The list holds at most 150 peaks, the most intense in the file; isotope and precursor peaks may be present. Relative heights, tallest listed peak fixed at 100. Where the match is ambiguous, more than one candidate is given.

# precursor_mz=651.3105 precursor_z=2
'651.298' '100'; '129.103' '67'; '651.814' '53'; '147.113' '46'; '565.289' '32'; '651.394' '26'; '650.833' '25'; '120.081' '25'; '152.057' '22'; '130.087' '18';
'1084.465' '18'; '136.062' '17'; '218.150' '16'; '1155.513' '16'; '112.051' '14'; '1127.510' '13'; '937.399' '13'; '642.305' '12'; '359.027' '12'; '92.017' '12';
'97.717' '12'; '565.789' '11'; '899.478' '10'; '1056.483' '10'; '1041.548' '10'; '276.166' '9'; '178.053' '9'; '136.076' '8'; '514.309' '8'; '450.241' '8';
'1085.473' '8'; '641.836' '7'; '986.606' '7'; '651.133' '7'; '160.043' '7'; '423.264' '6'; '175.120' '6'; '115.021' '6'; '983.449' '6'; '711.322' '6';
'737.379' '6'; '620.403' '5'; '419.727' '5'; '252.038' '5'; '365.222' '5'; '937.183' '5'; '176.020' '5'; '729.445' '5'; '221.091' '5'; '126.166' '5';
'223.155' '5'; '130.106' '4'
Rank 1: GDTEGRYGTFAK - good
Molecular formula: C56H84N16O20 | Backbone bonds with an ion: 5 of 11 | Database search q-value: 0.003 | Protein: Uncharacterized protein SAV1875 (SAV1875, P0A0K0) | Measured neutral mass: 1300.606 Da | Order not fixed by the main ion series: G1-D2, T3-E4, G5-T9
Matched peaks: 147.113 y1, 218.150 y2, 365.222 y3, 899.478 y8, 450.241 y8++, 565.289 y10++, 937.399 b9, 1084.465 b10, 1155.513 b11, 129.103 y1-H2O, 130.087 y1-NH3, 1056.483 a10, 1127.510 a11, 642.305 parent-H2O++, 221.091 YG internal, 120.081 imm. F, 136.076 imm. Y, 130.106 y1-H2O isotope, 565.789 y10++ isotope, 1085.473 b10 isotope

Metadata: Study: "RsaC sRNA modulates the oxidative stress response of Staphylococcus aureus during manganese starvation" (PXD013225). Organism(s): Staphylococcus aureus. Cytoplasmic protein extracts from cells grown 6 h, trypsin digestion, label-free spectral count nanoLC-MS/MS (TripleTOF 5600 or Q Exactive), in triplicate. Experimental condition: material: cytoplasmic proteins; method: label-free nanoLC-MS/MS. Enzyme: trypsin.